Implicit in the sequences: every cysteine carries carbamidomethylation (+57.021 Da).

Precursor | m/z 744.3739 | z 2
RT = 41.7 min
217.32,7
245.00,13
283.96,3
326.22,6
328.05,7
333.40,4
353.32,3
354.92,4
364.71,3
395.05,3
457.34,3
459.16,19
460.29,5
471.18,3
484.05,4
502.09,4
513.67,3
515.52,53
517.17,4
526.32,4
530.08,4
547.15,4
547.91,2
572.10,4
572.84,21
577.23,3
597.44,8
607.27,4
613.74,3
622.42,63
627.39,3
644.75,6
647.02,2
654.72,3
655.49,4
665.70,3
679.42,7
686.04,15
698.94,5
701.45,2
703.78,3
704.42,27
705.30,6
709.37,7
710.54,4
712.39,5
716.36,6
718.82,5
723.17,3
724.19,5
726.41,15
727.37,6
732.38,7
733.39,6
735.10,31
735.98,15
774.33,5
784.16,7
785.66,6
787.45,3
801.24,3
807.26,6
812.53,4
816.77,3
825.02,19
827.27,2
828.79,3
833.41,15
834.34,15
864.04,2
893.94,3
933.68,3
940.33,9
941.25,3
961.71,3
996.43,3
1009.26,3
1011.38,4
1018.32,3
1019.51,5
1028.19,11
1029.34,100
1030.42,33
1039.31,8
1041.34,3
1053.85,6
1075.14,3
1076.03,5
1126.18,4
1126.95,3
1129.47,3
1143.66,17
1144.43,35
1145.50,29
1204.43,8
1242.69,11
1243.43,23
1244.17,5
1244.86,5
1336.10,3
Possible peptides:
  MIVDPVEPHGEMK(+6.02) (0.99)
Modified residues: a heavy SILAC label on K13
Formula: C58[13C]6H104N16O20S2
Precursor error: +5.2 ppm
Bonds covered: 8 of 12
Protein: Transcription intermediary factor 1-beta (Trim28, Q62318)
Species: Mus musculus
Precursor neutral mass: 1486.733 Da
Stretches of unproven order: M1-I2, P5-V6, G10-E11, M12-K13
Peak identities: 1029.34: y9+ | 622.42: y11++ | 515.52: y9++ | 1144.43: y10+ | 1030.42: y9+ isotope | 735.10: parent-H2O++ | 1145.50: y10+ isotope | 704.42: y6+ | 1243.43: y11+ | 572.84: y10++ | 459.16: b4+ | 833.41: y7+ | 245.00: b2+ | 1204.43: b11+ | 784.16: b7+ | 326.22: b3-H2O+ | 705.30: y6+ isotope | 460.29: b4+ isotope | 607.27: y5+ | 1011.38: y9-H2O+ | 395.05: y3-H2O+ | 1018.32: b9+ | 283.96: y2+

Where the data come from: The analysed material came from Mus musculus. Experimental condition: strain: TtT/GF; material: cultured cells; silac mix: vehicle (light) and SB431542 TGFβ receptor I inhibitor (heavy); fraction: fraction 4. Proteolysis: trypsin. Instrument: LTQ Orbitrap. The fragment scans are low resolution (about ±0.5 m/z).